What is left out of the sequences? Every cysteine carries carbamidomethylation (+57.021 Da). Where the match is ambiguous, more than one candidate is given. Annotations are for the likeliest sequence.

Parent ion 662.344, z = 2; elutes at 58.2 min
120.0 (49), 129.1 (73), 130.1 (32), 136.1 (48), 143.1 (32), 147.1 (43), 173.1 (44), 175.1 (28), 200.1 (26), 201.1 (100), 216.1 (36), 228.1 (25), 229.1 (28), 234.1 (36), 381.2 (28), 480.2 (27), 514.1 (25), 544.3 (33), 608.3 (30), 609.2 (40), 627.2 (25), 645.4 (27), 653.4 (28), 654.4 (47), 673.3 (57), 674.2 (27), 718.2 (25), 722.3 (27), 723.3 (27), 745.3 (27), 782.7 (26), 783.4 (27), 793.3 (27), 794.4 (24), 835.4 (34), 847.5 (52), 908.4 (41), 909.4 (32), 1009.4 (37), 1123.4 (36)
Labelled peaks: 147.1 = y1 | 234.1 = y2 | 381.2 = y3 | 480.2 = y4 | 609.2 = y5 | 722.3 = y6 | 793.3 = y7 | 908.4 = y8 | 1009.4 = y9 | 1123.4 = y10 | 201.1 = b2 | 129.1 = y1-H2O | 514.1 = b5-NH3 | 173.1 = a2 | 653.4 = prec-H2O 2+ | 120.0 = imm(F)
Peptide: VTNTDALEVFSK
Estimated probability: 0.99
Modified residues: none; Elemental formula: C58H94N14O21; Intensity explained: 46%; Bond coverage: 10 of 11; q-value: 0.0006; Measured neutral mass: 1322.673 Da; Residues whose order the peaks leave open: V1-T2

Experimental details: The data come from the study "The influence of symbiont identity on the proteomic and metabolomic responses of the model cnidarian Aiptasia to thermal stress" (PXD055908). The analysed material came from Exaiptasia diaphana. The sample: material: host tissue fraction (symbionts removed). Enzymatic digestion was performed using trypsin. Tandem mass spectra were obtained on Orbitrap Fusion Lumos by means of HCD fragmentation. Expect fragment mass errors of up to 0.5 m/z.